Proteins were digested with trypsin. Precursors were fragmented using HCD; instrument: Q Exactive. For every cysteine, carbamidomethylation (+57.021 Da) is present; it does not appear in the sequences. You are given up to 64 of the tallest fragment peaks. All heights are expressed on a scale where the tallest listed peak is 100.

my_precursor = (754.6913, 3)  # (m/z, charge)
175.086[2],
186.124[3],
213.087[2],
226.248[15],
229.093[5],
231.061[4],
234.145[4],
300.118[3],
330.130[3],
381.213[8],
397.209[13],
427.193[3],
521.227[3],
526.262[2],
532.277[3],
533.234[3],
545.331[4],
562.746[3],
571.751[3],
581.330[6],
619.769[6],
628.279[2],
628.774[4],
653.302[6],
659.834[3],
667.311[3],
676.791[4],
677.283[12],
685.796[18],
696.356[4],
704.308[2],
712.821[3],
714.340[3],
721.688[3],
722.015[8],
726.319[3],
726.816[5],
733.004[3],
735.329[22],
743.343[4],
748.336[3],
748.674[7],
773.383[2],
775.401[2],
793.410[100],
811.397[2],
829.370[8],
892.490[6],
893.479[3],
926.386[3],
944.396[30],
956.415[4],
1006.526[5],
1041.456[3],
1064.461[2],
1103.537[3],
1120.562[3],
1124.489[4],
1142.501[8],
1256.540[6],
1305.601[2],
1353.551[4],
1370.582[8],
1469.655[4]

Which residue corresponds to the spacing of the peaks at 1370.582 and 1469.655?
They sit 99.073 apart, and that matches valine (V) (residue mass 99.068).

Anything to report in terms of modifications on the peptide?
Modified: yes (deamidation on N1).

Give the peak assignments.
234.145 y2
381.213 y3
581.330 y5
696.356 y6
793.410 y7
397.209 y7++
1006.526 y9
1120.562 y10
659.834 y12++
231.061 b2
330.130 b3
714.340 b6
829.370 b7
944.396 b8
1041.456 b9
521.227 b9++
1142.501 b10
571.751 b10++
1256.540 b11
628.774 b11++
1370.582 b12
685.796 b12++
1469.655 b13
735.329 b13++
775.401 y7-H2O
1103.537 y10-NH3
926.386 b8-H2O
1124.489 b10-H2O
562.746 b10-H2O++
619.769 b11-H2O++
1353.551 b12-NH3
676.791 b12-H2O++
677.283 b12-NH3++
726.319 b13-H2O++
726.816 b13-NH3++
213.087 internal-DP
229.093 internal-NN
300.118 internal-PDS
427.193 internal-PTNN
526.262 internal-PTNNV

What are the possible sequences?
* N[Deamidated]DVVREDDPTNNVPDSIFSK, confident

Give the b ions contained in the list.
b2, b3, b6, b7, b8, b9, b10, b11, b12 and b13.